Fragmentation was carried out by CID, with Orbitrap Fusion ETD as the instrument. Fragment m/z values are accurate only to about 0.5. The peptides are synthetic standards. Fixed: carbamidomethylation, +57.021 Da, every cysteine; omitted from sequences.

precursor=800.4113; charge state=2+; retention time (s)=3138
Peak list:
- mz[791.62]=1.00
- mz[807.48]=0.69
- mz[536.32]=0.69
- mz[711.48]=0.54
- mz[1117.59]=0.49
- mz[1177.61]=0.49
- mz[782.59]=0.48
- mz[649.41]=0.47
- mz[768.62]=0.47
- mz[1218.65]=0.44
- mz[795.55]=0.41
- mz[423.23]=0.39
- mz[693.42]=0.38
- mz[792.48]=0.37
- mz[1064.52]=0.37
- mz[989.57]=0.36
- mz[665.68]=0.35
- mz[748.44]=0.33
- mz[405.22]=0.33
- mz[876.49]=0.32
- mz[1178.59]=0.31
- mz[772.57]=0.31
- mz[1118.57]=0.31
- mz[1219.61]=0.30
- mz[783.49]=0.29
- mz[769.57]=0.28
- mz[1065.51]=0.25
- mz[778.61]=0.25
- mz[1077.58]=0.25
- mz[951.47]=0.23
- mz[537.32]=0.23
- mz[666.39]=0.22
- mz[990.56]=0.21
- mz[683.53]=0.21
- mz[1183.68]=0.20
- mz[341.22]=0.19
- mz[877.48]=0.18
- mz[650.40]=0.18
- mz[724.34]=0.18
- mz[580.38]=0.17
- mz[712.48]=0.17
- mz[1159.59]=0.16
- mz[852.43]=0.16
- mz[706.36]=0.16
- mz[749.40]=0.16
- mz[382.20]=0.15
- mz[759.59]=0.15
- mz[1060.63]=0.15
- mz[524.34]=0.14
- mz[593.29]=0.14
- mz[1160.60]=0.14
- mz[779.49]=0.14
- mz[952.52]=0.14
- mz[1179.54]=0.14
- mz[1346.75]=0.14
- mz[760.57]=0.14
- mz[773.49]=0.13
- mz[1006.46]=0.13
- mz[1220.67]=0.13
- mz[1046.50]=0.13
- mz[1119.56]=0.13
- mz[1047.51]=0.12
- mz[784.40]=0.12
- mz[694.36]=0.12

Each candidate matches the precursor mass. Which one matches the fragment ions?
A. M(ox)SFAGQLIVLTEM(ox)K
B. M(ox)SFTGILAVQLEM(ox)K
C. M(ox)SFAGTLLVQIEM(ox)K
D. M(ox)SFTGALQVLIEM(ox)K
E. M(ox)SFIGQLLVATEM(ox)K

The answer is M(ox)SFTGALQVLIEM(ox)K, option D.

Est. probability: 0.99
Fragment ions: 423.23 [y3]; 536.32 [y4]; 649.41 [y5]; 748.44 [y6]; 876.49 [y7]; 989.57 [y8]; 1060.63 [y9]; 1117.59 [y10]; 1218.65 [y11]; 683.53 [y12++]; 382.20 [b3]; 724.34 [b7]; 852.43 [b8]; 951.47 [b9]; 1064.52 [b10]; 1177.61 [b11]; 593.29 [b6-H2O]; 706.36 [b7-H2O]; 1046.50 [b10-H2O]; 1159.59 [b11-H2O]; 791.62 [precursor-H2O++]; 537.32 [y4 iso1]; 650.40 [y5 iso1]; 749.40 [y6 iso1]; 877.48 [y7 iso1]; 952.52 [b9 iso1]; 990.56 [y8 iso1]; 1065.51 [b10 iso1]; 1118.57 [y10 iso1]; 1178.59 [b11 iso1]; 1219.61 [y11 iso1]